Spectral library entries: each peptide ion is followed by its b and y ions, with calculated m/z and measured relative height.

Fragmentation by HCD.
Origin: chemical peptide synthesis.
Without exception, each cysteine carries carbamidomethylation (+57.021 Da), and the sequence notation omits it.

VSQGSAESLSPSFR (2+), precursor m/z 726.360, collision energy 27
- 175.119;8 y1
- 187.108;10 b2
- 315.166;7 b3
- 322.187;4 y2
- 372.188;13 b4
- 409.219;3 y3
- 459.220;5 b5
- 506.272;100 y4
- 530.257;9 b6
- 569.280;2 y11^2
- 593.304;100 y5
- 633.310;42 y12^2
- 659.299;12 b7
- 676.826;22 y13^2
- 706.388;39 y6
- 746.332;5 b8
- 793.420;91 y7
- 859.416;5 b9
- 922.463;72 y8
- 946.448;7 b10
- 993.500;55 y9
- 1080.532;40 y10
- 1137.553;96 y11
- 1265.612;9 y12
- 1352.644;4 y13

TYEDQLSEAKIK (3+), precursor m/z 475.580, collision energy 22
- 147.113;2 y1
- 230.168;1 y4^2
- 260.197;2 y2
- 265.118;17 b2
- 294.689;1 y5^2
- 338.205;4 y6^2
- 388.292;1 y3
- 394.161;2 b3
- 394.747;2 y7^2
- 458.777;4 y8^2
- 459.329;4 y4
- 509.188;1 b4
- 516.290;11 y9^2
- 580.812;100 y10^2
- 588.372;7 y5
- 637.246;6 b5
- 662.343;27 y11^2
- 675.404;17 y6
- 750.330;2 b6
- 788.488;3 y7
- 916.546;1 y8
- 1031.573;1 y9

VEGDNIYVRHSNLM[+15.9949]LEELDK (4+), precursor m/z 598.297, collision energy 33
- 147.113;44 y1
- 229.118;70 b2
- 262.140;53 y2
- 375.224;28 y3
- 447.218;3 y7^2
- 462.225;3 b12^3
- 504.266;30 y4
- 515.210;2 b5
- 588.298;2 y14^3
- 592.296;3 b10^2
- 604.297;3 y10^2
- 625.993;4 y15^3
- 628.294;4 b6
- 633.309;29 y5
- 635.812;14 b11^2
- 664.007;11 y16^3
- 692.834;19 b12^2
- 702.349;7 y17^3
- 710.349;9 b18^3
- 721.356;47 y18^3
- 746.393;54 y6
- 749.376;4 b13^2
- 750.877;18 y12^2
- 764.371;39 y19^3
- 800.412;29 y13^2
- 822.894;7 b14^2
- 881.943;100 y14^2
- 893.428;24 y7
- 938.485;16 y15^2
- 995.507;9 y16^2
- 1006.513;11 y8
- 1008.478;8 b17^2
- 1120.555;4 y9

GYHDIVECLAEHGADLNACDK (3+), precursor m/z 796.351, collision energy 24
- 147.113;16 y1
- 262.140;13 y2
- 358.151;57 b3
- 422.170;13 y3
- 473.178;41 b4
- 493.208;5 y4
- 550.743;38 y10^2
- 586.262;40 b5
- 607.250;9 y5
- 615.264;10 y11^2
- 650.783;11 y12^2
- 685.330;16 b6
- 707.325;8 y13^2
- 712.817;20 b12^2
- 720.334;21 y6
- 741.328;6 b13^2
- 776.846;11 b14^2
- 787.340;16 y14^2
- 814.373;7 b7
- 834.360;21 b15^2
- 835.361;23 y7
- 851.862;36 y15^2
- 901.396;51 y16^2
- 906.399;9 y8
- 947.923;4 b17^2
- 957.938;40 y17^2
- 963.420;47 y9
- 983.442;6 b18^2
- 1015.451;100 y18^2
- 1063.457;5 b19^2
- 1083.981;15 y19^2
- 1087.488;5 b9
- 1100.479;15 y10
- 1120.970;9 b20^2
- 1158.525;9 b10
- 1229.521;8 y11
- 1287.567;11 b11
- 1300.559;6 y12

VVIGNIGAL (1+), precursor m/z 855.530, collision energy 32
- 132.102;4 y1
- 199.144;70 b2
- 203.139;8 y2
- 260.160;10 y3
- 312.228;26 b3
- 369.250;25 b4
- 373.245;21 y4
- 483.293;100 b5
- 487.287;8 y5
- 544.309;9 y6
- 596.377;66 b6
- 653.398;8 b7
- 657.393;20 y7
- 724.435;7 b8

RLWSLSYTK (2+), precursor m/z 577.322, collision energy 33
- 147.113;69 y1
- 248.160;85 y2
- 270.192;4 b2
- 328.698;1 b5^2
- 372.214;7 b6^2
- 411.224;18 y3
- 456.272;8 b3
- 498.256;15 y4
- 504.269;10 b8^2
- 543.304;20 b4
- 611.340;5 y5
- 656.388;45 b5
- 698.372;7 y6
- 743.420;100 b6
- 884.451;5 y7
- 906.483;84 b7
- 997.535;4 y8
- 1007.531;42 b8

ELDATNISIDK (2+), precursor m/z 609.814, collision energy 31
- 147.113;18 y1
- 243.134;16 b2
- 262.140;76 y2
- 358.161;8 b3
- 375.224;24 y3
- 395.719;2 y7^2
- 431.237;1 y8^2
- 462.256;69 y4
- 530.246;1 b5
- 575.340;38 y5
- 689.383;53 y6
- 757.373;1 b7
- 790.430;78 y7
- 861.468;44 y8
- 976.495;100 y9
- 1089.579;3 y10

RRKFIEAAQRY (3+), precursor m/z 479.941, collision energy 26
- 182.081;31 y1
- 221.156;14 b3^2
- 351.232;19 b5^2
- 415.753;100 b6^2
- 451.272;21 b7^2
- 486.791;51 b8^2
- 537.278;27 y4
- 550.820;70 b9^2
- 608.315;80 y5
- 737.358;40 y6
- 1125.605;10 y9